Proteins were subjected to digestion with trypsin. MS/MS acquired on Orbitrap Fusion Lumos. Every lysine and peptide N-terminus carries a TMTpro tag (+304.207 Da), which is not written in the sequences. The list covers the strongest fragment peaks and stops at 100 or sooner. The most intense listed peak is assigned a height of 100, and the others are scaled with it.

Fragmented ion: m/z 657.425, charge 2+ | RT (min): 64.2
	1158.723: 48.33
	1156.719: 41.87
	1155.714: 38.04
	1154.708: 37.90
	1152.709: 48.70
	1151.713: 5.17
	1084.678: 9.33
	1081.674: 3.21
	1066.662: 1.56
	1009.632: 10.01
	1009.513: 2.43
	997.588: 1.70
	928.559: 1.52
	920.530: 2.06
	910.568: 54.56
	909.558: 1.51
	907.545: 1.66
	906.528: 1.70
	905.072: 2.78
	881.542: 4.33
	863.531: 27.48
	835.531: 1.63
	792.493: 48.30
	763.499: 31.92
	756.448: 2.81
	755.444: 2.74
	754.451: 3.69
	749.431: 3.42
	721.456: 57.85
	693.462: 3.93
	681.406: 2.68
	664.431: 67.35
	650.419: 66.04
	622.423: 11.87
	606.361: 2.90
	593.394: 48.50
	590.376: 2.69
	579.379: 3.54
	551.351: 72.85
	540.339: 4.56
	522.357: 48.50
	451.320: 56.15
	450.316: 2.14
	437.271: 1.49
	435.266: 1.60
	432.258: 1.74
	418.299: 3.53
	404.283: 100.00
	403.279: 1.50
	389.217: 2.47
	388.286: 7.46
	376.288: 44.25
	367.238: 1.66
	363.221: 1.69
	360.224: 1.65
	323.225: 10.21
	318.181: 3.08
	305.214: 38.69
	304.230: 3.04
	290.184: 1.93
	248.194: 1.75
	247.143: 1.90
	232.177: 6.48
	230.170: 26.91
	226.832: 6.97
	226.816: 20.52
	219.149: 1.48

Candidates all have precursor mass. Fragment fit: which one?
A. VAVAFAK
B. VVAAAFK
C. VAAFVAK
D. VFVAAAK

D
b and y ions that find a matching peak: 6 for A, 4 for B, 6 for C and 12 for D.

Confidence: 0.99
Matched peaks: 451.320 [y1]; 522.357 [y2]; 593.394 [y3]; 664.431 [y4]; 763.499 [y5]; 910.568 [y6]; 404.283 [b1]; 551.351 [b2]; 650.419 [b3]; 721.456 [b4]; 792.493 [b5]; 863.531 [b6]; 376.288 [a1]; 622.423 [a3]; 693.462 [a4]; 835.531 [a6]; 219.149 [int(FV-CO)]; 247.143 [int(FV)]; 318.181 [int(FVA)]; 389.217 [int(FVAA)]; 305.214 [whole tag]